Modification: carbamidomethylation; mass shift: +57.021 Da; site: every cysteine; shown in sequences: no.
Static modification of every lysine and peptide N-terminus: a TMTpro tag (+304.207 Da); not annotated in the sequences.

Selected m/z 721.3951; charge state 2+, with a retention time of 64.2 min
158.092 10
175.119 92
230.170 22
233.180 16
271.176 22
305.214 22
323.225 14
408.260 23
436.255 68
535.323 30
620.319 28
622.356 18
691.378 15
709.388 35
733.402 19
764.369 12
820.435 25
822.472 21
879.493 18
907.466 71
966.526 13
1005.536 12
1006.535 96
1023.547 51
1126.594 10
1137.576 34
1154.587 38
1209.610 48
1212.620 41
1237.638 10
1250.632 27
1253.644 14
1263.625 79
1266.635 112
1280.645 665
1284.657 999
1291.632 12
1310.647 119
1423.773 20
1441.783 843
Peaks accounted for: 175.12 y1, 620.32 y6, 733.40 y7, 820.44 y8, 907.47 y9, 1006.54 y10, 436.26 b1, 535.32 b2, 622.36 b3, 709.39 b4, 822.47 b5, 879.49 b6, 966.53 b7, 1023.55 b8, 1154.59 b9, 158.09 y1-NH3, 271.18 y2-NH3, 691.38 b4-H2O, 1005.54 b8-H2O, 408.26 a1, 1126.59 a9, 1441.78 prec, 305.21 tag ion
Proposed peptide: MVSSLGSGMIR - almost certain
Mass error: +0.2 ppm | Matched intensity: 41% | Backbone bonds with an ion: 10 of 10 | Protein: Phosphatidylinositol-3-phosphatase SAC1 (Sacm1l, Q9ES21) | Position in protein: 324-334 | Protein's organism: Rattus norvegicus | Measured neutral mass: 1440.776 Da | Order taken from the database: none

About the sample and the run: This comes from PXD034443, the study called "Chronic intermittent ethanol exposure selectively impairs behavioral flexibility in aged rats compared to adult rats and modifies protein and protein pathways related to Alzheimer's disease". Sample from Rattus norvegicus. Enzyme used for proteolysis: trypsin. The instrument was Q Exactive HF.